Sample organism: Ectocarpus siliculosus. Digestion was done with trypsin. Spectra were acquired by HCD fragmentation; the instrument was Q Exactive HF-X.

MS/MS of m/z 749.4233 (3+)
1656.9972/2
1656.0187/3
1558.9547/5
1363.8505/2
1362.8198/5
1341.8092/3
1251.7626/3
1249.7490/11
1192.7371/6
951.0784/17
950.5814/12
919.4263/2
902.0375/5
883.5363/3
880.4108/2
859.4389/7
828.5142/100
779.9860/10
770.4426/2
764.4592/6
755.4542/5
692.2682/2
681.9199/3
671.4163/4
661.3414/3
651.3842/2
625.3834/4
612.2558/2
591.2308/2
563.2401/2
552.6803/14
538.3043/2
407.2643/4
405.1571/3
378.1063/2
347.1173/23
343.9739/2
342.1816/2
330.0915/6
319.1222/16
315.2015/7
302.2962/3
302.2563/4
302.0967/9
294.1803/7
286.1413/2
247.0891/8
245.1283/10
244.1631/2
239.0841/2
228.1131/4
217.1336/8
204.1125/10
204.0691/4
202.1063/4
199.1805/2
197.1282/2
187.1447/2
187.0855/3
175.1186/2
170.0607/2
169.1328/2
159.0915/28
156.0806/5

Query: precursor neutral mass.
2245.248 Da, where the mass equals 3 times (m/z − 1.00728).

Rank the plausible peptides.
WC(cam)PFPPVLGPLVLGRLEPAK
Reliability: very strong

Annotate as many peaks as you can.
315.2015 = y3 +PAK | 770.4426 = y7 | 883.5363 = y8 +L | 1192.7371 = y11 +PLV | 1249.7490 = y12 +G | 625.3834 = y12²⁺ | 1362.8198 = y13 +L | 681.9199 = y13²⁺ | 1558.9547 = y15 +PV | 779.9860 = y15²⁺ | 1656.0187 = y16 +P | 828.5142 = y16²⁺ | 902.0375 = y17²⁺ +F | 950.5814 = y18²⁺ +P | 347.1173 = b2 +WC(cam) | 591.2308 = b4 +PF | 319.1222 = a2 | 563.2401 = a4 | 169.1328 = int(PV-CO) | 197.1282 = int(PV) | 217.1336 = int(PF-CO) | 245.1283 = int(PF) | 294.1803 = int(PPV) | 342.1816 = int(PFP) | 405.1571 = int(C(cam)PF) | 407.2643 = int(PPVL) | 538.3043 = int(PFPPV) | 651.3842 = int(PFPPVL) | 159.0915 = immonium W | 951.0784 = y18²⁺ isotope

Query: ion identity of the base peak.
Peak at m/z 828.5142, assigned y16²⁺: the last 16 residues (PPVLGPLVLGRLEPAK), charge 2+.

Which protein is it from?
Ferredoxin component (Esi_0059_0038, D8LQ48), residues 129 to 148.